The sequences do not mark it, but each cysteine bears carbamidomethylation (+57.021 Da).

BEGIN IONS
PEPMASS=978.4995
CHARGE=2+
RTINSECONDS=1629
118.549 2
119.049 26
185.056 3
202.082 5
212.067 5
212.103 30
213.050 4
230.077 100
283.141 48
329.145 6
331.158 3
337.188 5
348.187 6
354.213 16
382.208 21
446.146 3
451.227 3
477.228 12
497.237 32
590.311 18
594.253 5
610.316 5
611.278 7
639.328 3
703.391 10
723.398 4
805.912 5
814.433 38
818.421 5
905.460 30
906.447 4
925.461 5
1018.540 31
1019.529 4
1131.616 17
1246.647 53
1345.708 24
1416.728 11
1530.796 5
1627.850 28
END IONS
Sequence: DNVPNAVDILSDILQ(deam)NSK [firm, 98%]
Modified residues: deamidation on Q15
Calculated mass: 1954.9848 Da
Precursor mass error: -0.2 ppm
Explained intensity: 86%
Bonds covered: 13 of 17
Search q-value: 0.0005
Protein: Mitochondrial-processing peptidase subunit beta (mppB, Q4W6B5)
Protein positions: 126-143
Protein's organism: Dictyostelium discoideum
Observed mass: 1954.984 Da
Fragment assignments: a2 202.082, b2-H2O 212.067, int(PN) 212.103, b2-NH3 213.050, b2 230.077, int(PNA) 283.141, b3 329.145, y3-NH3 331.158, y3 348.187, int(VPNA) 382.208, y4 477.228, int(PNAVD) 497.237, y5 590.311, b6-NH3 594.253, int(PNAVDI) 610.316, b6 611.278, y6 703.391, y15-NH3^2+ 805.912, y15^2+ 814.433, y7 818.421, y8 905.460, y9 1018.540, y10 1131.616, y11 1246.647, y12 1345.708, y14 1530.796, y15 1627.850

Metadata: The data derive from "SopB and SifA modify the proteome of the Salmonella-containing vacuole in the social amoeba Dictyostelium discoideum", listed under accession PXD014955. Organisms in this study: Dictyostelium discoideum and Salmonella enterica subsp. enterica serovar Typhimurium str. 14028S. The study asks how the Salmonella Typhimurium effectors SopB and SifA remodel the Salmonella-containing vacuole in the amoeba Dictyostelium discoideum. Fractions enriched in the vacuoles were isolated from amoebae infected with wild-type, sopB or sifA bacteria and analysed by gel-fractionated shotgun proteomics. Recorded for this sample: fraction: gel slice 5. Peptides were produced with trypsin as the protease. The measurements used Q Exactive as the mass spectrometer and HCD for fragmentation.